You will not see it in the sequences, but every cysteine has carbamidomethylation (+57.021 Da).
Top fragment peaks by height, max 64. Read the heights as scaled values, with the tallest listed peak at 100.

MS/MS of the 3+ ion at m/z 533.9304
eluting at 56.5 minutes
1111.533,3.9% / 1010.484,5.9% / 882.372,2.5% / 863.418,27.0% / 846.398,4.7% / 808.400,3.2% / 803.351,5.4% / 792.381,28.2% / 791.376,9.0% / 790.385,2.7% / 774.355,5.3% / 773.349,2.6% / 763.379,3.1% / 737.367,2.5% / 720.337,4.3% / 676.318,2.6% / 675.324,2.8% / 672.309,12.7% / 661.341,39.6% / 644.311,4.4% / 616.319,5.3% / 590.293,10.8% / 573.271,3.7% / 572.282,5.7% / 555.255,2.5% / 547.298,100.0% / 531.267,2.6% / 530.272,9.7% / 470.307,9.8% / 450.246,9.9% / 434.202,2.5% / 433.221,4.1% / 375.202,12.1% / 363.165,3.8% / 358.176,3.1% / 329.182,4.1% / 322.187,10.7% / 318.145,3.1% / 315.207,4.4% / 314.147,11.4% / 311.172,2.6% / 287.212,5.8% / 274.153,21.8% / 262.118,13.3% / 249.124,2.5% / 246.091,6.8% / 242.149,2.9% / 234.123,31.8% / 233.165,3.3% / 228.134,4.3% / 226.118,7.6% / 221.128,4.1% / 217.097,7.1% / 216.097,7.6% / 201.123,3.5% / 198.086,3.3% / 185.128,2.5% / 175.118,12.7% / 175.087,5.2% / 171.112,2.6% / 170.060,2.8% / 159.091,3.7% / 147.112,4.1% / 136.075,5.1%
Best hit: NFLNTFAMNPQFR
Confidence: firm, 99%
Other contenders: none close
PTMs: none
Monoisotopic mass: 1598.7664 Da
Precursor mass error: +1.9 ppm
Explained intensity: 78%
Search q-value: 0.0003
Measured neutral mass: 1598.769 Da
Order taken from the database: N1-F2
Fragment matches: y1 (175.118), y2 (322.187), y3 (450.246), y4 (547.298), y4++ (274.153), y5 (661.341), y6 (792.381), y7 (863.418), y8 (1010.484), y9 (1111.533), b2 (262.118), b3 (375.202), b5 (590.293), b6 (737.367), b7 (808.400), y3-NH3 (433.221), y4-NH3 (530.272), y5-NH3 (644.311), y7-NH3 (846.398), b3-NH3 (358.176), b5-H2O (572.282), b5-NH3 (573.271), b6-NH3 (720.337), b7-H2O (790.385), b7-NH3 (791.376), a2 (234.123), internal-NT-H2O (198.086), internal-NT (216.097), internal-TF-CO (221.128), internal-PQ (226.118), internal-LN (228.134), internal-MN (246.091), internal-TF (249.124), internal-LNT-H2O (311.172), internal-LNT (329.182), internal-NTF (363.165), internal-NTFA (434.202)

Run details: Conditions of this sample: organism: Dichocoenia stokesii; material: coral nubbin (tissue with skeleton). Protease for the digest: trypsin. The mass spectrometer used for acquisition was Orbitrap Fusion Lumos.